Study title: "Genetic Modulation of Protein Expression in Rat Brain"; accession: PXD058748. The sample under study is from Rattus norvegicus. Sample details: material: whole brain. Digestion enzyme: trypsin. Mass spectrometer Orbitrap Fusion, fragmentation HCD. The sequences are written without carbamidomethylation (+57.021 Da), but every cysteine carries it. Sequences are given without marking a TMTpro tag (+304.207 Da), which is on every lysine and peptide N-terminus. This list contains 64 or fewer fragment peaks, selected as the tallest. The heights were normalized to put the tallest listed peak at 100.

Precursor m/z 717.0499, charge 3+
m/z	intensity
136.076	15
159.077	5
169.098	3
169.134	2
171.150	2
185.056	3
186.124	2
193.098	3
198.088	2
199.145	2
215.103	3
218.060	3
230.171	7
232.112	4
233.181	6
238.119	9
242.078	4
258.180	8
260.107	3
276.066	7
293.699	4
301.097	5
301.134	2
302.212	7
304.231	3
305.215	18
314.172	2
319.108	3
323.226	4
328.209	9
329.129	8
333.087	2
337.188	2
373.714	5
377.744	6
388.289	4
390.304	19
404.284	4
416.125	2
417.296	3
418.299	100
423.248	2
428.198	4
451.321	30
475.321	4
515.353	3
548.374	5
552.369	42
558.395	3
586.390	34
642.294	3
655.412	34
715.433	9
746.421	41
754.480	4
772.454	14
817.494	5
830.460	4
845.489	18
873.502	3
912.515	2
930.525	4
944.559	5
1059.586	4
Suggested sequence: LPACVVDCGTGYTK
Chance of being right: 99%
Modified residues: only the fixed ones; Chemical formula: C81[13C]14H155N19[15N]4O28S2; Precursor error: +3.5 ppm; Intensity explained: 73%; Cleavages seen: 13 of 13; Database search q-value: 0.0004; Order not fixed by the main ion series: none
Fragment ions: imm Y = 136.076, int(GT) = 159.077, int(PA) = 169.098, int(VV-CO) = 171.150, int(VV) = 199.145, int(VD) = 215.103, int(CG) = 218.060, int(CV-CO) = 232.112, int(CV) = 260.107, int(DC) = 276.066, int(CGT-H2O) = 301.097, intact tag = 305.215, int(VVD) = 314.172, int(CGT) = 319.108, int(PAC) = 329.129, int(DCG) = 333.087, a1 = 390.304, b1 = 418.299, int(PACV) = 428.198, y1 = 451.321, b2 = 515.353, y2 = 552.369, a3 = 558.395, b3 = 586.390, int(PACVVD) = 642.294, y3 = 715.433, b4 = 746.421, y4 = 772.454, a5 = 817.494, b5 = 845.489, y5 = 873.502, y6-H2O = 912.515, y6 = 930.525, b6 = 944.559, b7 = 1059.586